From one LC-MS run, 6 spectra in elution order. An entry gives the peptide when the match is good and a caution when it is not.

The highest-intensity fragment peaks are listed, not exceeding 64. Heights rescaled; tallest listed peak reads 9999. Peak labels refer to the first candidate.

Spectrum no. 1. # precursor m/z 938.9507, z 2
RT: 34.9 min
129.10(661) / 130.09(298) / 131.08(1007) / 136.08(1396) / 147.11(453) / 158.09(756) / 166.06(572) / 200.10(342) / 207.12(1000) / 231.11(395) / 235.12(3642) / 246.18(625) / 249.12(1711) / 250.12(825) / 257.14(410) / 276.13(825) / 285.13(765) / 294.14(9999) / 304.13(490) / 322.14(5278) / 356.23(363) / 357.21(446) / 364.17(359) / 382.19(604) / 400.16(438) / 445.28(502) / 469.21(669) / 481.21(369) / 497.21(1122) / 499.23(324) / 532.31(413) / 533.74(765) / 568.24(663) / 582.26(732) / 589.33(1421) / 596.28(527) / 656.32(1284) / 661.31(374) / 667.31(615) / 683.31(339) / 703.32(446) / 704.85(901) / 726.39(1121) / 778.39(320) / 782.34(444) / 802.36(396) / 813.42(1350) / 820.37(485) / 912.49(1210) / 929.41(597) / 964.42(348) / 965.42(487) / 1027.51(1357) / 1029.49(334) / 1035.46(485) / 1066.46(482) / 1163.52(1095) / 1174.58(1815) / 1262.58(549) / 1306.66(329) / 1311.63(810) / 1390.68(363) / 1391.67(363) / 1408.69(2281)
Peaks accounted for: 147.11: y1 | 246.18: y2 | 445.28: y4 | 532.31: y5 | 589.33: y6 | 726.39: y7 | 813.42: y8 | 912.49: y9 | 1027.51: y10 | 1174.58: y11 | 1311.63: y12 | 656.32: y12^2 | 1408.69: y13 | 704.85: y13^2 | 778.39: y14^2 | 322.14: b2 | 469.21: b3 | 703.32: b5 | 965.42: b7 | 129.10: y1-H2O | 130.09: y1-NH3 | 356.23: y3-H2O | 357.21: y3-NH3 | 1390.68: y13-H2O | 1391.67: y13-NH3 | 304.13: b2-H2O | 131.08: a1 | 294.14: a2 | 200.10: int(AQ) | 207.12: int(PH-CO) | 235.12: int(PH) | 257.14: int(HF-CO) | 285.13: int(HF) | 382.19: int(FPH) | 400.16: int(HFD) | 497.21: int(PHFD) | 499.23: int(HFDV) | 596.28: int(PHFDV) | 683.31: int(PHFDVS) | 136.08: imm. Y
Candidate peptides:
#1 [+57.0215]-TYFPHFDVSHGSAQVK | 70%
Precursor neutral mass: 1875.887 Da

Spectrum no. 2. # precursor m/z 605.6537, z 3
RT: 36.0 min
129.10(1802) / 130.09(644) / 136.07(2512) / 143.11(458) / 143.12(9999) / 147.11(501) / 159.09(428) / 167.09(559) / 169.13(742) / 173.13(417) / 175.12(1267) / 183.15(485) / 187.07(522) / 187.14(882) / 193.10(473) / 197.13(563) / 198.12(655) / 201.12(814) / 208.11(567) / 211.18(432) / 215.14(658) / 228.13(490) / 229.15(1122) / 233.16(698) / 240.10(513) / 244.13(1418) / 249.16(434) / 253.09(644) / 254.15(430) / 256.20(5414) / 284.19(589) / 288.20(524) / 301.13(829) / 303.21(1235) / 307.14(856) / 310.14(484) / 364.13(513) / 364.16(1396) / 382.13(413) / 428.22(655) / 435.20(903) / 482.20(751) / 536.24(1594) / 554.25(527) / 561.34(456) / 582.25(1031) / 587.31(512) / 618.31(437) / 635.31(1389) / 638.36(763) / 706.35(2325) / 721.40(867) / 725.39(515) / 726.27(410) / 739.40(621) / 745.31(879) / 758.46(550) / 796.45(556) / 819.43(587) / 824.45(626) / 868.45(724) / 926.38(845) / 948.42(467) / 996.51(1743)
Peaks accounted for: 147.11: y1 | 307.14: y2 | 364.16: y3 | 435.20: y4 | 536.24: y5 | 635.31: y6 | 706.35: y7 | 819.43: y8 | 428.22: b3 | 638.36: b5 | 739.40: b6 | 868.45: b7 | 996.51: b8 | 129.10: y1-H2O | 130.09: y1-NH3 | 721.40: b6-H2O | 244.13: a2 | 284.19: int(IAV)
Candidate peptides:
#1 [+57.0215]-DVRPITEQIAVTAGC[+57.0215]K | 65%
Precursor neutral mass: 1813.939 Da

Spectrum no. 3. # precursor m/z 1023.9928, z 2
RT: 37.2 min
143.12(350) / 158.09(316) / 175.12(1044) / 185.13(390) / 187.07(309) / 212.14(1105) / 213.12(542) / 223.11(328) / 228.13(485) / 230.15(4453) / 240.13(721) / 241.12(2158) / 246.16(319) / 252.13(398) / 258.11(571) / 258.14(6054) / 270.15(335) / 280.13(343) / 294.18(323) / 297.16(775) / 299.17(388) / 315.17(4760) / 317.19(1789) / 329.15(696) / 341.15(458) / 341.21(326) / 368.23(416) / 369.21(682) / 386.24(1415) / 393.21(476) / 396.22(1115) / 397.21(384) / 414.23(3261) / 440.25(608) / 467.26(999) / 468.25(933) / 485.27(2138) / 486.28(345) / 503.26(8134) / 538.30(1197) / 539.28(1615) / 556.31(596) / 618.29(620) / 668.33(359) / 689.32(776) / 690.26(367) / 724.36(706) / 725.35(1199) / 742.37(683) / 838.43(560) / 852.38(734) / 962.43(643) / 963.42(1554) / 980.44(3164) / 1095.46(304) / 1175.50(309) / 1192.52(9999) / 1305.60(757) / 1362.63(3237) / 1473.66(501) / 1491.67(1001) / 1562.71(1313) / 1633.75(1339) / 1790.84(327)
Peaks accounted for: none made
Candidate peptides: unidentified
Precursor neutral mass: 2045.971 Da

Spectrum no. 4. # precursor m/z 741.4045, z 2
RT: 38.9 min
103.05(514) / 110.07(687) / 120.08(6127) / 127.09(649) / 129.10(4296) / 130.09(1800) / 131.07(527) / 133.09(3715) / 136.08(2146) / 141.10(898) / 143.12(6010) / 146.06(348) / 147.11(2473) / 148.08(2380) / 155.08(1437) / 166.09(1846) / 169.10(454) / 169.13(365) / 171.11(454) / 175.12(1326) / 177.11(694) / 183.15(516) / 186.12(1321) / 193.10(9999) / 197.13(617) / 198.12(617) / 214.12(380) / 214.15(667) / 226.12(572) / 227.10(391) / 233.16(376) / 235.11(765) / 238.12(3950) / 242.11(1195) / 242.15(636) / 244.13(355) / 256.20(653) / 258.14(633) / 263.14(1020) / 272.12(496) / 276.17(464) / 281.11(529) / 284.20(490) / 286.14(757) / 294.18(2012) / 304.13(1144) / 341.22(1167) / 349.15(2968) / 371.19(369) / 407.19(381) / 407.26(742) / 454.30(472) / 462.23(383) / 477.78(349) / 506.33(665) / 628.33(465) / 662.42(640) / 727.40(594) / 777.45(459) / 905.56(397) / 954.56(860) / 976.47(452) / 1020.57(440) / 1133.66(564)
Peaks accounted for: 147.11: y1 | 294.18: y2 | 407.26: y3 | 506.33: y4 | 662.42: y6 | 777.45: y7 | 1020.57: y9 | 1133.66: y10 | 349.15: b2 | 462.23: b3 | 976.47: b8 | 129.10: y1-H2O | 130.09: y1-NH3 | 276.17: y2-H2O | 193.10: a1 | 272.12: int(DGV) | 371.19: int(DGVV) | 120.08: imm. F | 136.08: imm. Y
Candidate peptides:
#1 [+57.0215]-YQLDKDGVVLFK | 75%
Precursor neutral mass: 1480.794 Da

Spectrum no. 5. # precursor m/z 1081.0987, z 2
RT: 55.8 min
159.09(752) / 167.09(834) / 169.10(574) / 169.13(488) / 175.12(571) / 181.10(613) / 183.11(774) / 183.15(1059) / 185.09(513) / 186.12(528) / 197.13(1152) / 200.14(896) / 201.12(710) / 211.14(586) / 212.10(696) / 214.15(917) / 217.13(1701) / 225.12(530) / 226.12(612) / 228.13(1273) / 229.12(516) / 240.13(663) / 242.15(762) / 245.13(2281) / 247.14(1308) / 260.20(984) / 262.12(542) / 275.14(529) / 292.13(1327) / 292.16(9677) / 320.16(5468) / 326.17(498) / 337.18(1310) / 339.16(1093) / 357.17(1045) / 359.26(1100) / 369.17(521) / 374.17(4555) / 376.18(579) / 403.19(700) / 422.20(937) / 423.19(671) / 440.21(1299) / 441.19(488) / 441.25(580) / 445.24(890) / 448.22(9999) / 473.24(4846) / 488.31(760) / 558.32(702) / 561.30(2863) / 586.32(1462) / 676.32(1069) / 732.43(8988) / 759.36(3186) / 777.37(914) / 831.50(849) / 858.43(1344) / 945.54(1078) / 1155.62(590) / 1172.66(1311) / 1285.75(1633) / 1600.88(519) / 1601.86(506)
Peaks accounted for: 260.20: y2 | 359.26: y3 | 488.31: y4 | 732.43: y6 | 831.50: y7 | 945.54: y8 | 1172.66: y10 | 1285.75: y11 | 1600.88: y14 | 320.16: b2 | 448.22: b3 | 561.30: b4 | 676.32: b5 | 777.37: b6 | 759.36: b6-H2O | 858.43: b7-H2O | 292.16: a2 | 169.13: int(VP-CO) | 183.11: int(TV-H2O) | 197.13: int(VP) | 200.14: int(IN-CO) | 201.12: int(TV) | 214.15: int(QI-CO) | 217.13: int(PF-CO) | 228.13: int(IN) | 229.12: int(ID) | 242.15: int(QI) | 245.13: int(PF) | 292.13: int(YQ) | 357.17: int(QID) | 374.17: int(PFE) | 376.18: int(FEV) | 441.25: int(NLNV) | 473.24: int(VPFE) | 586.32: int(PFEVI)
Candidate peptides:
#1 [+57.0215]-VYQIDTVINLNVPFEVIK | 75%
Precursor neutral mass: 2160.183 Da

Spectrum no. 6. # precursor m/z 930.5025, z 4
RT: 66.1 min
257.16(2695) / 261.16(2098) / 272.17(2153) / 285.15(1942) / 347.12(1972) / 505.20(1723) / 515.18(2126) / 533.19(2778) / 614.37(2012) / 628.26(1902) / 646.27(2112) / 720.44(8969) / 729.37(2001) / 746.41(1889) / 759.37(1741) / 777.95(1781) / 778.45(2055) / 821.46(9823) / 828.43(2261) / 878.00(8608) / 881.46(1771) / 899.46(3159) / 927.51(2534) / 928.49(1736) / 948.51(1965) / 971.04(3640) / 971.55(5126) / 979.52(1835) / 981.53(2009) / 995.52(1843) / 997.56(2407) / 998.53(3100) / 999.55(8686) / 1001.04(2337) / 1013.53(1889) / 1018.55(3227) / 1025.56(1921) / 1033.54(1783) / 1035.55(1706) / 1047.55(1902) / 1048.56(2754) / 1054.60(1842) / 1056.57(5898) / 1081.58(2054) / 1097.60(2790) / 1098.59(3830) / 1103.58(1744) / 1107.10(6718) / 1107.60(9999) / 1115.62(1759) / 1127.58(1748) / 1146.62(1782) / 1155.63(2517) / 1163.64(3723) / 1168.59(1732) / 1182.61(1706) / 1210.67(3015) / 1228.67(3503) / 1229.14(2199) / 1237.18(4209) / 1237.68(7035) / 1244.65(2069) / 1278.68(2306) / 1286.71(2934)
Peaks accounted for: 720.44: y13^2 | 777.95: y14^2 | 821.46: y15^2 | 878.00: y16^2 | 971.04: y17^2 | 999.55: y18^2 | 1056.57: y19^2 | 1107.10: y20^2 | 1163.64: y21^2 | 1237.18: y22^2 | 1286.71: y23^2 | 347.12: b4 | 533.19: b5 | 646.27: b6 | 759.37: b7 | 828.43: y7-NH3 | 899.46: y8-NH3 | 998.53: y9-NH3 | 1097.60: y10-NH3 | 1210.67: y11-NH3 | 1098.59: y20-NH3^2 | 1228.67: y22-NH3^2 | 515.18: b5-H2O | 505.20: a5 | 261.16: int(FI) | 285.15: int(LNG) | 778.45: y14^2 isotope | 1107.60: y20^2 isotope | 1237.68: y22^2 isotope
Candidate peptides:
#1 SGSDWILNGSKVFITNGWLSDLVIVVAVTNREAR isolated at M+2 | 60%
#2 SGSDWILN[+0.9840]GSKVFITNGWLSDLVIVVAVTNREAR isolated at M+1 | 35%
The extra dalton could be deamidation or an isotope peak.
Precursor neutral mass: 3717.981 Da (M+2 peak)

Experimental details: Runs compare knockout and wild-type samples across two acquisition batches. The later batch pairs liver and lung samples from individual knockout and wild-type animals; the earlier batch splits samples into H and L groups. Experimental condition: genotype: wild type. Peptides were generated by digestion with trypsin. Ions fragmented via HCD.